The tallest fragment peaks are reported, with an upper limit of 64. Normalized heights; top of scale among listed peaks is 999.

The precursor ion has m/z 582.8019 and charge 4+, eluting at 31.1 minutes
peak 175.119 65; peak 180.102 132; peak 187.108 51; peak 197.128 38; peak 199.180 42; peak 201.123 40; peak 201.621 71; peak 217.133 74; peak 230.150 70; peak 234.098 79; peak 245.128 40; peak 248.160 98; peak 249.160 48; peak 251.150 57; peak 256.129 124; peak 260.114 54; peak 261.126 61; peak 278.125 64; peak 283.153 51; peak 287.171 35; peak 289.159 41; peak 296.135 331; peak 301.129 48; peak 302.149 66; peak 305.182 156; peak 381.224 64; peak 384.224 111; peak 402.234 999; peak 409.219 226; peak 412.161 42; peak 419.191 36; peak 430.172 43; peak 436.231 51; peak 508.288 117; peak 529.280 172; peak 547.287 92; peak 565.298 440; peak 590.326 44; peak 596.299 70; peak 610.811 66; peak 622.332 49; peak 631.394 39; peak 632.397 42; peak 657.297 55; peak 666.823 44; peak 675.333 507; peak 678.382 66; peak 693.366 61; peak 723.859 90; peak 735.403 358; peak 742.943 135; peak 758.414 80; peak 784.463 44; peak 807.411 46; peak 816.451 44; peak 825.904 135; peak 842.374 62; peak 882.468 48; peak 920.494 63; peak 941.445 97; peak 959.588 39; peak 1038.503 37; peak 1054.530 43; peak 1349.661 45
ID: GTHLVNAGGIHYEPFGIYPGTK (0.99)
Formula: C108H158N28O30
Monoisotopic mass: 2327.1699 Da
Mass error: +3.7 ppm
Bonds covered: 17 of 21
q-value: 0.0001
Protein match: Methionine-binding lipoprotein MetQ (metQ, C7G9Q7)
Peak identities:
ion	m/z
y2	248.160
y3	305.182
y4	402.234
y4²⁺	201.621
y5	565.298
y5²⁺	283.153
y6	678.382
y7	735.403
y8	882.468
b3	296.135
b4	409.219
b5	508.288
b6	622.332
b7	693.366
b9	807.411
b10	920.494
b11²⁺	529.280
b12²⁺	610.811
b13	1349.661
b13²⁺	675.333
b14²⁺	723.859
b16²⁺	825.904
y2-H2O	230.150
y3-H2O	287.171
y4-H2O	384.224
y5-H2O	547.287
b3-H2O	278.125
b13-NH3²⁺	666.823
a4	381.224
int(PF-CO)	217.133
int(PF)	245.128
int(HL)	251.150
int(PGT)	256.129
int(HY)	301.129
int(PFG)	302.149
int(HYE-H2O)	412.161
int(YPGT)	419.191
int(HYE)	430.172

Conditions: The sample derives from Roseburia intestinalis L1-82. The sample: strain: L1-82; genome: PRJNA30005; medium: YCFA with 0.5% glucose; time: mid-exponential phase. Protease used: trypsin. Fragmentation was carried out by HCD, with Q Exactive as the instrument.